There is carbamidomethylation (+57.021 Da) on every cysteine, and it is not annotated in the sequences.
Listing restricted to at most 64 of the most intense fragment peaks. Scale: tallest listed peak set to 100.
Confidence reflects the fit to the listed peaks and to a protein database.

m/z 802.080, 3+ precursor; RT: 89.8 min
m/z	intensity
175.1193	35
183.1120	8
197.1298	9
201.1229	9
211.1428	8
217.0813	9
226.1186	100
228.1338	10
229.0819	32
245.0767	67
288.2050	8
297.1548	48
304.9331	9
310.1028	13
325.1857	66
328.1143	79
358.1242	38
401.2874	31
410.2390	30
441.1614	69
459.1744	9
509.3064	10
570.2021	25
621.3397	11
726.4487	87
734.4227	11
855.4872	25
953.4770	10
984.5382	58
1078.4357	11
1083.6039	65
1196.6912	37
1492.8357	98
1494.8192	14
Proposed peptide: [Acetyl]-ADETEPQVPAQIVEEPLDLIR
Assignment confidence: 99%
Could also be: none in contention
Monoisotopic mass: 2403.2169 Da
Matched intensity: 86%
Protein: U6 snRNA-associated Sm-like protein LSm3 (LSM3, A0A9D4MQL5)
Organism: Dreissena polymorpha
Fragment ions: 175.1193 y1+; 197.1298 internal-VP; 211.1428 internal-PL; 217.0813 internal-DE-CO; 226.1186 internal-PQ; 228.1338 internal-QV; 229.0819 b2+; 245.0767 internal-DE; 288.2050 y2+; 297.1548 internal-PAQ; 325.1857 internal-PQV; 358.1242 b3+; 401.2874 y3+; 410.2390 internal-PAQI; 441.1614 b4-H2O+; 459.1744 b4+; 509.3064 internal-PAQIV; 570.2021 b5-H2O+; 621.3397 internal-PQVPAQ; 726.4487 y6+; 855.4872 y7+; 984.5382 y8+; 1083.6039 y9+; 1196.6912 y10+; 1492.8357 y13+

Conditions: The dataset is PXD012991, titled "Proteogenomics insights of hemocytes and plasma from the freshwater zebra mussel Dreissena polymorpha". Sample: Dreissena polymorpha. Digestion was done with trypsin. MS used: Q Exactive.